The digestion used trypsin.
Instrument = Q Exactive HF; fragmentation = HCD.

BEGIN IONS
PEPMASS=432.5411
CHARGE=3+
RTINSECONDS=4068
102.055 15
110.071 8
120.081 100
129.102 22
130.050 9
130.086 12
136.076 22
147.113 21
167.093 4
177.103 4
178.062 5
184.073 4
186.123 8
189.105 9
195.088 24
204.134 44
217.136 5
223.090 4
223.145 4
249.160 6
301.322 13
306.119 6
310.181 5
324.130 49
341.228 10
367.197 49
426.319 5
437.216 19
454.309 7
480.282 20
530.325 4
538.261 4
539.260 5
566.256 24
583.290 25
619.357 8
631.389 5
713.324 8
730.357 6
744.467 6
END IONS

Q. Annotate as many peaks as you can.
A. 147.113 (y1), 204.134 (y2), 367.197 (y3), 480.282 (y4), 583.290 (y5), 730.357 (y6), 195.088 (b2), 324.130 (b3), 437.216 (b4), 566.256 (b5), 713.324 (b6), 129.102 (y1-H2O), 130.086 (y1-NH3), 186.123 (y2-H2O), 306.119 (b3-H2O), 167.093 (a2), 538.261 (a5), 102.055 (imm E), 110.071 (imm H), 120.081 (imm F), 136.076 (imm Y)

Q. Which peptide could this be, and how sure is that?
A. GHELEFCLYGK (firm)

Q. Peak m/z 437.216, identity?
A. m/z 437.216: b4, the first 4 residues (GHEL), charge 1+.

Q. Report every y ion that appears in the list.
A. y1, y2, y3, y4, y5 and y6.